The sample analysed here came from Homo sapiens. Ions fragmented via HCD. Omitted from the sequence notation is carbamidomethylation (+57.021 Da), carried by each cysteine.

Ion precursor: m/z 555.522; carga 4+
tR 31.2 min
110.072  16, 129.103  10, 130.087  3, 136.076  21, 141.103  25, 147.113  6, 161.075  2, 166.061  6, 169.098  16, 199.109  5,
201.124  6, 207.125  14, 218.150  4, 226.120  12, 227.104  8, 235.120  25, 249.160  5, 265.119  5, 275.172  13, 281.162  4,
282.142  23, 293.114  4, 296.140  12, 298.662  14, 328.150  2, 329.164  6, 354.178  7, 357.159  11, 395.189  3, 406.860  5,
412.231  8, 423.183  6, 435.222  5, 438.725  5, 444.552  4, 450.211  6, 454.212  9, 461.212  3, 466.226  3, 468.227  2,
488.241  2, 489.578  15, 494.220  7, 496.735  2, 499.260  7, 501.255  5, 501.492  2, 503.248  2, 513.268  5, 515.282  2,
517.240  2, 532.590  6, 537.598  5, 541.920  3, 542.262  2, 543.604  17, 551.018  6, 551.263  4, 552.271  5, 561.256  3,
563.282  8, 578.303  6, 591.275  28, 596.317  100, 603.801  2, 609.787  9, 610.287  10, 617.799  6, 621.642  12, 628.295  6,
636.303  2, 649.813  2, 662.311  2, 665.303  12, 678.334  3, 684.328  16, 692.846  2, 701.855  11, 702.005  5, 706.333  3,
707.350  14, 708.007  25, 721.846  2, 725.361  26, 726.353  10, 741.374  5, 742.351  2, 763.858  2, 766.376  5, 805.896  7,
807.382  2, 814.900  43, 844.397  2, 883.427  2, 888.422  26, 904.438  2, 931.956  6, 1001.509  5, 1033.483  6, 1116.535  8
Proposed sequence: PAGMPHPETGKDLYEPSHGAK
Reliability: secure
Modifications: none
Elemental formula: C97H147N27O31S
Intensity explained: 79%
Cleavages seen: 18 of 20
Source protein: Bifunctional 3'-phosphoadenosine 5'-phosphosulfate synthase 1 (PAPSS1, O43252)
Position in protein: 524-544
Observed mass: 2218.059 Da
Order not shown by the fragments: T9-K11
Annotation:
596.317: y6
814.900: y15²⁺
591.275: b6
725.361: y7
888.422: y8
235.120: internal PH
708.007: y20³⁺
141.103: a2
136.076: imm Y
543.604: y15³⁺
684.328: y19³⁺
169.098: b2
110.072: imm H
298.662: y6²⁺
207.125: internal PH-CO
707.350: y7-H2O
275.172: y3
296.140: b6²⁺
226.120: b3
621.642: y17³⁺
701.855: y13²⁺
357.159: b4
610.287: b12²⁺ M+1
129.103: y1-H2O
609.787: b12²⁺
454.212: b5
1116.535: y10
412.231: y4
227.104: internal PE
499.260: y5
354.178: y7-H2O²⁺
805.896: y15-H2O²⁺
423.183: internal GMPH
147.113: y1
578.303: y6-H2O
628.295: internal PETGKD
450.211: internal PSHGA
551.018: p-H2O⁴⁺
329.164: a4
201.124: y2-NH3
931.956: y17²⁺
406.860: b12³⁺
552.271: b11²⁺
766.376: y14²⁺
1001.509: y9
513.268: internal PETGK
265.119: internal YE-CO
501.255: y9²⁺
199.109: internal PE-CO
444.552: b13³⁺
293.114: internal YE
218.150: y2
551.263: p-NH3⁴⁺
130.087: y1-NH3
541.920: b15³⁺
461.212: internal PHPE
503.248: internal LYEP
883.427: y16²⁺
328.150: internal PET
692.846: y13-H2O²⁺